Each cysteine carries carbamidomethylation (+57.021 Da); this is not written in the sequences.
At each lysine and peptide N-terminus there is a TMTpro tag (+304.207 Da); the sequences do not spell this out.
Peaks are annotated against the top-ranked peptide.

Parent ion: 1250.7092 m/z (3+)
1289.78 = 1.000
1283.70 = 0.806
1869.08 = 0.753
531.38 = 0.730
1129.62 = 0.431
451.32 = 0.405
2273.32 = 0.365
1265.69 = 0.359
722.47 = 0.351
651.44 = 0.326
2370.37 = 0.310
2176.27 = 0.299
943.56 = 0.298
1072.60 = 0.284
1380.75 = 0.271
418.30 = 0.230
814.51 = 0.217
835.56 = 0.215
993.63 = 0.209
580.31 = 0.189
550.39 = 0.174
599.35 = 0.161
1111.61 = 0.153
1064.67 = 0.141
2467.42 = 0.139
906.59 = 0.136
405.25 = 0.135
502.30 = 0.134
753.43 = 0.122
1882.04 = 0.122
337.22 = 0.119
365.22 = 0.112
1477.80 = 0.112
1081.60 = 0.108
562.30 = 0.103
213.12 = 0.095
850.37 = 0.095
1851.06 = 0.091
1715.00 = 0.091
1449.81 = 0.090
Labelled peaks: 451.32 y1 +K, 550.39 y2 +V, 651.44 y3 +T, 722.47 y4 +A, 835.56 y5 +L, 906.59 y6 +A, 993.63 y7 +S, 1064.67 y8 +A, 1289.78 y10 +PQ, 1715.00 y14, 1869.08 y16 +PG, 2176.27 y19 +PPL, 2273.32 y20 +P, 2370.37 y21 +P, 2467.42 y22 +P, 418.30 b1 +L, 531.38 b2 +L, 814.51 b4 +PW, 943.56 b5 +E, 1072.60 b6 +E, 1129.62 b7 +G, 1283.70 b9 +PG, 1380.75 b10 +P, 1477.80 b11 +P, 1882.04 b15, 1851.06 y16-H2O, 1111.61 b7-H2O, 1265.69 b9-H2O, 1449.81 a11, 365.22 PLPG internal, 405.25 PPPL internal, 502.30 PPPPL internal, 580.31 PGPLSQ internal, 599.35 PPPPPL internal
Best candidate: LLPWEEGPGPPPPPLPGPLSQPQASALATVK
Confidence: 99%
Precursor error: +0.1 ppm
Matched intensity: 94%
Cleavages seen: 21 of 30
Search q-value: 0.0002
Precursor neutral mass: 3749.106 Da
Order taken from the database: P3-W4, P8-G9, P13-L15, P16-G17, P18-Q21, P22-Q23

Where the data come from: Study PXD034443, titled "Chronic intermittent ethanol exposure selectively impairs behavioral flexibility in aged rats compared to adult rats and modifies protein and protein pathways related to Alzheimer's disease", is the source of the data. Biological source: Rattus norvegicus. Sample conditions: material: hippocampus; time: aged (70 weeks old at start); tmt mix: ethanol gavage and water gavage rats; fraction: 12. Cleavage enzyme: trypsin. The measurements were made on Q Exactive HF.